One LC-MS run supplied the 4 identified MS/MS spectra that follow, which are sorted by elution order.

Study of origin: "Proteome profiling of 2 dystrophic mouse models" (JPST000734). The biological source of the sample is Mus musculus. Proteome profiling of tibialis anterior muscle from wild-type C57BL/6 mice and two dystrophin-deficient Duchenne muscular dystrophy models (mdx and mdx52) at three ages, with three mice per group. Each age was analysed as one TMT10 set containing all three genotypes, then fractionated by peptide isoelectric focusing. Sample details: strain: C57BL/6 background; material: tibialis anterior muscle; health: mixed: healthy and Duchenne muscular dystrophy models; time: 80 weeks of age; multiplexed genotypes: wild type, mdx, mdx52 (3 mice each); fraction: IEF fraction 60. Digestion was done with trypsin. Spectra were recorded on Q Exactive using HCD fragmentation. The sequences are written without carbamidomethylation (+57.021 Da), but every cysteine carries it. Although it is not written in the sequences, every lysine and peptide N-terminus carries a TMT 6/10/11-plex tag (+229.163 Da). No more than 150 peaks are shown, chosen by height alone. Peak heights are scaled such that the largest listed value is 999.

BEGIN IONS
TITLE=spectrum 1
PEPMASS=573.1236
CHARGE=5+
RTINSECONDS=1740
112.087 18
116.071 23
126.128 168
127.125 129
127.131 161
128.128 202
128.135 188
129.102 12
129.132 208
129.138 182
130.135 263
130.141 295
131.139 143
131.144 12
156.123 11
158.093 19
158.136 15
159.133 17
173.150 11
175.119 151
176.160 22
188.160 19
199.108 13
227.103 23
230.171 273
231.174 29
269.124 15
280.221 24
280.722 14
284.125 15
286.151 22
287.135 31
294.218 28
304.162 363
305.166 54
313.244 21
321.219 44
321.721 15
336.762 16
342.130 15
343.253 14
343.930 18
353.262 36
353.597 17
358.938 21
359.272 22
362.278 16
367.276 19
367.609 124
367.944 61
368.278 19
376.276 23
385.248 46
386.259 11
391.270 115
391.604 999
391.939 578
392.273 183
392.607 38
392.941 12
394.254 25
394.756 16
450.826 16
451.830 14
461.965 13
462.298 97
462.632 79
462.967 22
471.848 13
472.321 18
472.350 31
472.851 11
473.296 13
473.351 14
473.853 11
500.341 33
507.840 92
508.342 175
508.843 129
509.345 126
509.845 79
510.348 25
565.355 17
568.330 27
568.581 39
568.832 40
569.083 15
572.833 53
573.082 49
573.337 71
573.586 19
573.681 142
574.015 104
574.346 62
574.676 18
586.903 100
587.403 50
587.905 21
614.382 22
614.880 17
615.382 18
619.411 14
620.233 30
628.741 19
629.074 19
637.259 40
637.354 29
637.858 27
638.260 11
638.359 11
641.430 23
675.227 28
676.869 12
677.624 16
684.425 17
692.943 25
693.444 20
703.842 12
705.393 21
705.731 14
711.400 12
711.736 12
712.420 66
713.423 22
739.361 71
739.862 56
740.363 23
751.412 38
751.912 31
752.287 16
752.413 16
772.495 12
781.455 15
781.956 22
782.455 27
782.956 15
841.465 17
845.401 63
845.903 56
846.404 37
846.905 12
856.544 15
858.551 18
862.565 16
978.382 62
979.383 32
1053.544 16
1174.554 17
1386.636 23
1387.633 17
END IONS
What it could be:
1) KIKDPDAAKPEDW[+31.9898]DER	very likely, 90%
From protein: Calreticulin (Calr, P14211)
Marked peaks: Imm-R-NH3 = 112.09; reporter ion = 126.13; reporter ion = 127.13; reporter ion = 127.13; reporter ion = 128.13; reporter ion = 128.14; reporter ion = 129.13; reporter ion = 129.14; reporter ion = 130.14; reporter ion = 130.14; reporter ion = 131.14; reporter ion = 131.14; y1-NH3 = 158.09; y1 = 175.12; int PE-CO = 199.11; int PE = 227.10; cleaved tag = 230.17; cleaved tag 13C = 231.17; int PDA = 284.13; y2-H2O = 286.15; y2-NH3 = 287.14; b1²⁺ = 294.22; y2 = 304.16; y2 13C = 305.17; int PED = 342.13; b3³⁺ = 353.26; b3³⁺ 13C = 353.60; b4³⁺ = 391.60; b4³⁺ 13C = 391.94; b4³⁺ 13C2 = 392.27; b4³⁺ 13C3 = 392.61; b6³⁺ = 462.30; b6³⁺ 13C = 462.63; b6³⁺ 13C2 = 462.97; int KD = 473.30; int AAK = 500.34; b4²⁺ = 586.90; b4²⁺ 13C = 587.40; b4²⁺ 13C2 = 587.91; y4-NH3 = 620.23; b9³⁺ = 628.74; b9³⁺ 13C = 629.07; y4 = 637.26; y4 13C = 638.26; int PEDW[+31.9898]D = 675.23; b6-NH3²⁺ = 684.43; b6²⁺ = 692.94; b6²⁺ 13C = 693.44; y9²⁺ = 703.84; int PDAAK = 712.42; int PDAAK 13C = 713.42; y10²⁺ = 739.36; y10²⁺ 13C = 739.86; y10²⁺ 13C2 = 740.36; y5 = 752.29; y12²⁺ = 845.40; y12²⁺ 13C = 845.90; y12²⁺ 13C2 = 846.40; y12²⁺ 13C3 = 846.91; y7 = 978.38; y7 13C = 979.38

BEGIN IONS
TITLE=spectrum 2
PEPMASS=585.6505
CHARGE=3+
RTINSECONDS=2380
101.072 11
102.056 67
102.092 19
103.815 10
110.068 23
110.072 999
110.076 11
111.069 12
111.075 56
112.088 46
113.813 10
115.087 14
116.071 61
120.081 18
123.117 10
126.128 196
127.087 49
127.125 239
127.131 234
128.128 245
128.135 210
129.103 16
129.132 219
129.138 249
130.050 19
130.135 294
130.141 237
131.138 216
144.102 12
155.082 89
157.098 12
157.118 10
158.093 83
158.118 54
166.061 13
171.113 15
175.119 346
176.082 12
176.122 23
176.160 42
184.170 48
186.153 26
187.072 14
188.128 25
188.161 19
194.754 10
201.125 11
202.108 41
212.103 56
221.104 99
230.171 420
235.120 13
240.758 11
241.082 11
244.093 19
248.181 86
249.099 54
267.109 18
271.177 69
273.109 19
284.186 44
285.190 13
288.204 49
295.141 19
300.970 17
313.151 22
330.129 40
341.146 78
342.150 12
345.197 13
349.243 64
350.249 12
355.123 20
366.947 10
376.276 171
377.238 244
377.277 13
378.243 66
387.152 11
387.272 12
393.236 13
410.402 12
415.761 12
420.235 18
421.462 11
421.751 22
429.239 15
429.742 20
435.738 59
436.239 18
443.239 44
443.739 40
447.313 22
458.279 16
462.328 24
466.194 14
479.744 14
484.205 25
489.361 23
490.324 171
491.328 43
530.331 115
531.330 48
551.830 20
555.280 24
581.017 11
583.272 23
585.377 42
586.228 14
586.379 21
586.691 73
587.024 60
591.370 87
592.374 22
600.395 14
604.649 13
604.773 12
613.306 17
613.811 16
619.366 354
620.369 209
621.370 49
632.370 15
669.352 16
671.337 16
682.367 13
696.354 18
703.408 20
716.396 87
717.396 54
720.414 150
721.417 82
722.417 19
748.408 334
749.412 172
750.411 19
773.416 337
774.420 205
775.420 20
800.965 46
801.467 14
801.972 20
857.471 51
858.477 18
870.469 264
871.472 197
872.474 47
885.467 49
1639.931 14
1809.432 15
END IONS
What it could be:
1) FLEEHPGGEE[+14.0157]VLR	very likely, 90%
From protein: Cytochrome b5 (Cyb5a, P56395)
Marked peaks: Imm-E = 102.06; Imm-H = 110.07; Imm-H 13C = 111.08; Imm-R-NH3 = 112.09; Imm-F = 120.08; reporter ion = 126.13; int PG-CO = 127.09; reporter ion = 127.13; reporter ion = 127.13; reporter ion = 128.13; reporter ion = 128.14; reporter ion = 129.13; reporter ion = 129.14; reporter ion = 130.14; reporter ion = 130.14; reporter ion = 131.14; int PG = 155.08; y1-NH3 = 158.09; y1 = 175.12; y1 13C = 176.12; int GE = 187.07; int PGG = 212.10; cleaved tag = 230.17; int HP = 235.12; int GGE = 244.09; int EH-H2O = 249.10; int EH = 267.11; y2-NH3 = 271.18; int EE[+14.0157] = 273.11; y2 = 288.20; int GEE[+14.0157] = 330.13; int PGGE = 341.15; int PGGE 13C = 342.15; a1 = 349.24; a1 13C = 350.25; b1 = 377.24; b1 13C = 378.24; int GGEE[+14.0157] = 387.15; y3 = 387.27; y8²⁺ = 435.74; y8²⁺ 13C = 436.24; b5²⁺ = 443.24; b5²⁺ 13C = 443.74; a2 = 462.33; int PGGEE[+14.0157] = 484.21; b2 = 490.32; b2 13C = 491.33; y4 = 530.33; y4 13C = 531.33; int PGGEE[+14.0157]V = 583.27; a3 = 591.37; a3 13C = 592.37; b9²⁺ = 613.31; b9²⁺ 13C = 613.81; b3 = 619.37; b3 13C = 620.37; b3 13C2 = 621.37; y6 = 716.40; y6 13C = 717.40; a4 = 720.41; a4 13C = 721.42; a4 13C2 = 722.42; b4 = 748.41; b4 13C = 749.41; b4 13C2 = 750.41; y7 = 773.42; y7 13C = 774.42; y7 13C2 = 775.42; a5 = 857.47; a5 13C = 858.48; y8 = 870.47; y8 13C = 871.47; y8 13C2 = 872.47; b5 = 885.47

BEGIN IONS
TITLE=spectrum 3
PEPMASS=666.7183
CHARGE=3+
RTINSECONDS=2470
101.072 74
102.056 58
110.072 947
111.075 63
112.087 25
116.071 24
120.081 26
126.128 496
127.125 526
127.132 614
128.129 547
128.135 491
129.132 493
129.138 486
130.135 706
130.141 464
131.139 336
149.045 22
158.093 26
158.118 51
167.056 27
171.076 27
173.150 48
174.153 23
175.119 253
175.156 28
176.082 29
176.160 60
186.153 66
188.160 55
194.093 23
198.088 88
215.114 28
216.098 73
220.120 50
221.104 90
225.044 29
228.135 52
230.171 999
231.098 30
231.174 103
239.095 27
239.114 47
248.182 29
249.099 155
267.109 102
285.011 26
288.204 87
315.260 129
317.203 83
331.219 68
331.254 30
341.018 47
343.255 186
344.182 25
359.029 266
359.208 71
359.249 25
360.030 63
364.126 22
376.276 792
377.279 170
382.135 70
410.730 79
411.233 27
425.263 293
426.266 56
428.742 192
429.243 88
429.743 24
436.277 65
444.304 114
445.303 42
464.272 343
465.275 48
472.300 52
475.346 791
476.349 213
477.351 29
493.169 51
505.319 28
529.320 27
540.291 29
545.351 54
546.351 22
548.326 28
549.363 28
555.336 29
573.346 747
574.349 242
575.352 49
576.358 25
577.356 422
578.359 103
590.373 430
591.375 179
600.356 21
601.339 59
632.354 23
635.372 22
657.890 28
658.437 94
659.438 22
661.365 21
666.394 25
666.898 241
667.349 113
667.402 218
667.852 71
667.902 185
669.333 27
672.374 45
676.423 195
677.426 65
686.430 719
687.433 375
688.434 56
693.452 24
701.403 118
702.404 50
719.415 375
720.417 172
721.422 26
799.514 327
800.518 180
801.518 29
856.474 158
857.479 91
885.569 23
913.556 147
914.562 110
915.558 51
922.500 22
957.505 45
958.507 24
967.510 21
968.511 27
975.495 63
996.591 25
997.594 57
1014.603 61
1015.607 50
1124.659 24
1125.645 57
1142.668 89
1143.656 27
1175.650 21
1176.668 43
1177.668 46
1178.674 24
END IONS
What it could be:
1) LTEIINTQHEN[+0.9840]VK	near certain, 99%
From protein: Glycerol-3-phosphate dehydrogenase [NAD(+)], cytoplasmic (Gpd1, P13707)
Marked peaks: Imm-Q = 101.07; Imm-E = 102.06; Imm-H = 110.07; Imm-H 13C = 111.08; reporter ion = 126.13; reporter ion = 127.13; reporter ion = 127.13; reporter ion = 128.13; reporter ion = 128.14; reporter ion = 129.13; reporter ion = 129.14; reporter ion = 130.14; reporter ion = 130.14; reporter ion = 131.14; int NT-H2O = 198.09; int NT = 216.10; int IN = 228.14; cleaved tag = 230.17; int TE = 231.10; cleaved tag 13C = 231.17; int HE-CO = 239.11; int HE-H2O = 249.10; int HE = 267.11; a1 = 315.26; b1 = 343.26; int TEI = 344.18; y1-NH3 = 359.25; int HEN[+0.9840]-H2O = 364.13; y1 = 376.28; y1 13C = 377.28; int HEN[+0.9840] = 382.14; y5²⁺ = 428.74; y5²⁺ 13C = 429.24; y5²⁺ 13C2 = 429.74; b2 = 444.30; b2 13C = 445.30; y2 = 475.35; y2 13C = 476.35; y2 13C2 = 477.35; a3 = 545.35; a3 13C = 546.35; b3-H2O = 555.34; b3 = 573.35; b3 13C = 574.35; b3 13C2 = 575.35; b3 13C3 = 576.36; y3 = 590.37; y3 13C = 591.38; a4 = 658.44; a4 13C = 659.44; b4 = 686.43; b4 13C = 687.43; b4 13C2 = 688.43; y4-H2O = 701.40; y4-H2O 13C = 702.40; y4 = 719.42; y4 13C = 720.42; y4 13C2 = 721.42; b5 = 799.51; b5 13C = 800.52; b5 13C2 = 801.52; y5 = 856.47; y5 13C = 857.48; b6 = 913.56; b6 13C = 914.56; b6 13C2 = 915.56; y6-NH3 = 967.51; b7-H2O = 996.59; b7 = 1014.60; b7 13C = 1015.61; b8-H2O = 1124.66; b8-NH3 = 1125.65; b8 = 1142.67

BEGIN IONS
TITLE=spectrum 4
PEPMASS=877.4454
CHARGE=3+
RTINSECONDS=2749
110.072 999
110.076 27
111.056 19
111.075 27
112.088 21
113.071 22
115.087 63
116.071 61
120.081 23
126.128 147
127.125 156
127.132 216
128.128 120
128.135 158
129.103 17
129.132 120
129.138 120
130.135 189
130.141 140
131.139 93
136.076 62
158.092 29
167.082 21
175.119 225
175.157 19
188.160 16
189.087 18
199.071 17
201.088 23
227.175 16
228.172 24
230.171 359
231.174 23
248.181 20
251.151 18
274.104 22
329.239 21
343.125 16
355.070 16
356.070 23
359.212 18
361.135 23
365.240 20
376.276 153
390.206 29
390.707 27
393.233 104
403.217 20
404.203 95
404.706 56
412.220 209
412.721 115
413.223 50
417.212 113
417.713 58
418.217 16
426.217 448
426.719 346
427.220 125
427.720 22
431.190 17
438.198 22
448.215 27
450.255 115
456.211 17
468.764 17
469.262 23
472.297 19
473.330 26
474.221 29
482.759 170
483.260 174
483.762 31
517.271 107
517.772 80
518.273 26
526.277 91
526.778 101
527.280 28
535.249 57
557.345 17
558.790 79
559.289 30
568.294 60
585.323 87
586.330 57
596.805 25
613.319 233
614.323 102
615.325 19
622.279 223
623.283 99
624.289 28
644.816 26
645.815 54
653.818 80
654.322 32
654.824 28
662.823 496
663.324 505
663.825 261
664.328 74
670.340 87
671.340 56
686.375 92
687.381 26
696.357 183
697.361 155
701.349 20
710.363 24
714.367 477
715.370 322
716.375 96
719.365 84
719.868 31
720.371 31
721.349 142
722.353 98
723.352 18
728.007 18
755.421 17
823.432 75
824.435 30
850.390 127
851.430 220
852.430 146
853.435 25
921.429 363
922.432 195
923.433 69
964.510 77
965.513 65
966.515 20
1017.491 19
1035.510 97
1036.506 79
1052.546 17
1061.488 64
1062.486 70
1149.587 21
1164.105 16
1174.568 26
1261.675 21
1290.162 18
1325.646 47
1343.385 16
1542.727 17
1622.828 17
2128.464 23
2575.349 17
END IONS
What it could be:
1) YGYTHLSTGDLLRAEVSSGSER with an M+3 precursor	very likely, 90%
From protein: Adenylate kinase isoenzyme 1 (Ak1, Q9R0Y5)
Marked peaks: Imm-H = 110.07; Imm-H 13C = 111.08; Imm-R-NH3 = 112.09; reporter ion = 126.13; reporter ion = 127.13; reporter ion = 127.13; reporter ion = 128.13; reporter ion = 128.14; reporter ion = 129.13; reporter ion = 129.14; reporter ion = 130.14; reporter ion = 130.14; reporter ion = 131.14; Imm-Y = 136.08; y1-NH3 = 158.09; y1 = 175.12; int ST = 189.09; int AE = 201.09; int LL = 227.18; cleaved tag = 230.17; cleaved tag 13C = 231.17; int HL = 251.15; int TGD = 274.10; int STGD = 361.14; a1 = 365.24; b1 = 393.23; b5-H2O²⁺ = 417.21; b5-H2O²⁺ 13C = 417.71; b5-H2O²⁺ 13C2 = 418.22; b5²⁺ = 426.22; b5²⁺ 13C = 426.72; b5²⁺ 13C2 = 427.22; b5²⁺ 13C3 = 427.72; y4-NH3 = 431.19; y4 = 448.22; b2 = 450.26; b6²⁺ = 482.76; b6²⁺ 13C = 483.26; b6²⁺ 13C2 = 483.76; b7-H2O²⁺ = 517.27; b7-H2O²⁺ 13C = 517.77; b7-H2O²⁺ 13C2 = 518.27; b7²⁺ = 526.28; b7²⁺ 13C = 526.78; b7²⁺ 13C2 = 527.28; y5 = 535.25; a3 = 585.32; a3 13C = 586.33; b3 = 613.32; b3 13C = 614.32; b3 13C2 = 615.33; y6 = 622.28; y6 13C = 623.28; y6 13C2 = 624.29; b10-H2O²⁺ = 653.82; b10-H2O²⁺ 13C = 654.32; b10-H2O²⁺ 13C2 = 654.82; b10²⁺ = 662.82; b10²⁺ 13C = 663.32; b10²⁺ 13C2 = 663.83; b10²⁺ 13C3 = 664.33; a4 = 686.38; a4 13C = 687.38; b4-H2O = 696.36; b4-H2O 13C = 697.36; y13-NH3²⁺ = 701.35; b11-H2O²⁺ = 710.36; b4 = 714.37; b4 13C = 715.37; b4 13C2 = 716.38; b11²⁺ = 719.37; b11²⁺ 13C = 719.87; b11²⁺ 13C2 = 720.37; y7 = 721.35; y7 13C = 722.35; y7 13C2 = 723.35; a5 = 823.43; a5 13C = 824.44; y8 = 850.39; b5 = 851.43; b5 13C = 852.43; b5 13C2 = 853.44; y9 = 921.43; y9 13C = 922.43; y9 13C2 = 923.43; b6 = 964.51; b6 13C = 965.51; b6 13C2 = 966.52